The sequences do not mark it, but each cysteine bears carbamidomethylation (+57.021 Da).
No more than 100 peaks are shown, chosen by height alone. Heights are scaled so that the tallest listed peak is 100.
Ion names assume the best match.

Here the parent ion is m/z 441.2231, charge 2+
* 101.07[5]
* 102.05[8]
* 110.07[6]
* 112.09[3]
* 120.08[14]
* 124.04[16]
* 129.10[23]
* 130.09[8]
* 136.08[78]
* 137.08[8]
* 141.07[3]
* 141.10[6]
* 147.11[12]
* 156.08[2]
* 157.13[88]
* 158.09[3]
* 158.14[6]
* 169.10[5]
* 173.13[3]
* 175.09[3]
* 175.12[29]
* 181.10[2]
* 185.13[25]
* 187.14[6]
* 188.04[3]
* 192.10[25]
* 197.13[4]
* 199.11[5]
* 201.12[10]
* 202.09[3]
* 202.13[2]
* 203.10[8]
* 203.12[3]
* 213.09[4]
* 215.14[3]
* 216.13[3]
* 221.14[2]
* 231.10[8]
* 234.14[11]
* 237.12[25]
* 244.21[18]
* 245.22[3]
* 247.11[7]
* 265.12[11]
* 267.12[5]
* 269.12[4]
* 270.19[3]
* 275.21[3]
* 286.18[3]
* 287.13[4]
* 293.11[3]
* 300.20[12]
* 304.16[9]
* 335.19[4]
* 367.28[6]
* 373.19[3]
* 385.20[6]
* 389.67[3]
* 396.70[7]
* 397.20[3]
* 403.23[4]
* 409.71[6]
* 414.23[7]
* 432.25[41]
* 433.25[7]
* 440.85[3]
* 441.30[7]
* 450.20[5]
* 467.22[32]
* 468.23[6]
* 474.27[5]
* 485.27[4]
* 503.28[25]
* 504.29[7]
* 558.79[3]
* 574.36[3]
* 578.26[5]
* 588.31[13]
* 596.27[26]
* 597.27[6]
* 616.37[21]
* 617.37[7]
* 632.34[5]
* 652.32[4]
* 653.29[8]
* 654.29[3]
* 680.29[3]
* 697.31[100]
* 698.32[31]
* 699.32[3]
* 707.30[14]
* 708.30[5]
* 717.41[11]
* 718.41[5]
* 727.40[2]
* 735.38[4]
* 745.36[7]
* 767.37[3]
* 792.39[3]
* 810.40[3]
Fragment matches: 175.12 y1 +R; 304.16 y2 +E; 467.22 y3 +Y; 596.27 y4 +E; 697.31 y5 +T; 810.40 y6 +L; 185.13 b2 +AL; 286.18 b3 +T; 158.09 y1-NH3; 287.13 y2-NH3; 450.20 y3-NH3; 578.26 y4-H2O; 680.29 y5-NH3; 792.39 y6-H2O; 396.70 y6-H2O^2; 157.13 a2; 187.14 int. LT-CO; 197.13 int. LT-H2O; 203.10 int. TE-CO; 213.09 int. TE-H2O; 215.14 int. LT; 231.10 int. TE; 293.11 int. EY; 102.05 immonium E; 112.09 immonium R-NH3; 136.08 immonium Y; 137.08 immonium Y+i; 158.14 a2+i; 468.23 y3+i; 597.27 y4+i; 698.32 y5+i; 699.32 y5+2i
ID: ALTEYER
Estimated confidence: 0.99
Elemental formula: C38H60N10O14; Monoisotopic mass: 880.4290 Da; Mass error: +2.9 ppm; Share of listed intensity explained: 50%; Backbone bonds with an ion: 6 of 6; Species: Entamoeba histolytica; Order not shown by the fragments: none
Probable co-eluting peptide: YTIAPTSK (2+), giving 147.11 y1; 234.14 y2; 265.12 b2; 335.19 y3; 432.25 y4; 503.28 y5; 616.37 y6; 717.41 y7

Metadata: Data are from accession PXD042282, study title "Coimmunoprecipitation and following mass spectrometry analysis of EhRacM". This one is from Entamoeba histolytica HM-1:IMSS. Protease used: trypsin. The peptides were measured on Orbitrap Fusion Lumos.